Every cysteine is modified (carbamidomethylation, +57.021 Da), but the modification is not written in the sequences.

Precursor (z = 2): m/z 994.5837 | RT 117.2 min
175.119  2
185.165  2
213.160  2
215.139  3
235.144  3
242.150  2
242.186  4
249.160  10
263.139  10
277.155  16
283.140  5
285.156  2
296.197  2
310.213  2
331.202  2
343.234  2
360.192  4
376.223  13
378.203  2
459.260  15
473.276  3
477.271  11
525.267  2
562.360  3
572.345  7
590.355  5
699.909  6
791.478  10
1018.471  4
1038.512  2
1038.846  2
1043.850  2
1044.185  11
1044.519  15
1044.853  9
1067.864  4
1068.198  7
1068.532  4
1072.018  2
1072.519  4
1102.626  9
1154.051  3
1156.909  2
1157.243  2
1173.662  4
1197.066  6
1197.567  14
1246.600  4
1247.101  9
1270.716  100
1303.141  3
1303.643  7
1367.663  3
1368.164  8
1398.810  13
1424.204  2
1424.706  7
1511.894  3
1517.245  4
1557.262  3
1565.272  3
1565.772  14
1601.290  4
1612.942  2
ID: VYLTLKPAPVDTGIVFVR [99%]
PTMs: none | Monoisotopic mass: 1987.1506 Da | Precursor mass error: +1.1 ppm | Explained intensity: 59% | Neutral mass: 1987.153 Da | Residues whose order the peaks leave open: V1-Y2, P9-D11, T12-V17
Interpreted peaks: [(175.119, "y1"), (185.165, "IV-CO internal"), (213.160, "IV internal"), (215.139, "LT internal"), (235.144, "a2"), (242.186, "LK internal"), (249.160, "YL-CO internal"), (263.139, "b2"), (277.155, "YL internal"), (343.234, "TLK internal"), (360.192, "YLT-H2O internal"), (376.223, "b3"), (378.203, "YLT internal"), (459.260, "b4-H2O"), (477.271, "b4"), (562.360, "a5"), (572.345, "b5-H2O"), (590.355, "b5"), (699.909, "y13 2+"), (791.478, "y7"), (1102.626, "y10"), (1173.662, "y11"), (1270.716, "y12"), (1398.810, "y13"), (1511.894, "y14"), (1612.942, "y15")]

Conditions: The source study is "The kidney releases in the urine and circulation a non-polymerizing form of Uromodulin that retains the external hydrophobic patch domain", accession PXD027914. Recorded for this sample: organism: Homo sapiens; method: Orbitrap Fusion Lumos, trypsin digest, EThcD. Enzymatic digestion was performed using trypsin. Tandem mass spectra were obtained by HCD.